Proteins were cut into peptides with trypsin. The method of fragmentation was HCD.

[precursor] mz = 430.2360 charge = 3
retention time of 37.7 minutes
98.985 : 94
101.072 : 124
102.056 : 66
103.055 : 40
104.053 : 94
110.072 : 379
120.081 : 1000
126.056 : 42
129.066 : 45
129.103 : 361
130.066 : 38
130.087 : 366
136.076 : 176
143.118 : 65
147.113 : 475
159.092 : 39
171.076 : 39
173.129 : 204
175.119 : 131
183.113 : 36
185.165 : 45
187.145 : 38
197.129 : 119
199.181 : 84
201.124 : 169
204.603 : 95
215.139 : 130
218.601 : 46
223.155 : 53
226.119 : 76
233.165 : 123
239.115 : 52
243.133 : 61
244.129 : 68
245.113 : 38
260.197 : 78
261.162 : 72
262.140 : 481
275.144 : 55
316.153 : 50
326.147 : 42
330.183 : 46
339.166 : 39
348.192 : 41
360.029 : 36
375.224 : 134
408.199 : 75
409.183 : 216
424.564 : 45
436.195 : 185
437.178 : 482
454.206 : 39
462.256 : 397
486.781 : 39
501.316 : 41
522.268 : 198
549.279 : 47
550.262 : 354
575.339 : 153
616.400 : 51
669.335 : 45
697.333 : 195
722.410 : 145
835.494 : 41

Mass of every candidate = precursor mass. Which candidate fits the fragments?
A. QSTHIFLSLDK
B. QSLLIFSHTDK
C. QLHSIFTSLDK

QSTHIFLSLDK, labeled A. Counting the matched b and y ions gives 9 for A, 2 for B and 4 for C.

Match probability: 0.99
Peak labels:
a1: 101.072
H immonium: 110.072
F immonium: 120.081
y1-H2O: 129.103
y1-NH3: 130.087
y1: 147.113
int LS-CO: 173.129
int LS-H2O: 183.113
int LS: 201.124
b4-H2O++: 218.601
int IF-CO: 233.165
int TH: 239.115
y2-H2O: 244.129
y2-NH3: 245.113
int IF: 261.162
y2: 262.140
b5-H2O++: 275.144
int SLD: 316.153
int STH: 326.147
int FLS-H2O: 330.183
int FLS: 348.192
y3: 375.224
p-NH3+++: 424.564
b4-H2O: 436.195
b4-NH3: 437.178
b4: 454.206
y4: 462.256
y8++: 486.781
b5-H2O: 549.279
b5-NH3: 550.262
y5: 575.339
b6-NH3: 697.333
y6: 722.410
y7: 835.494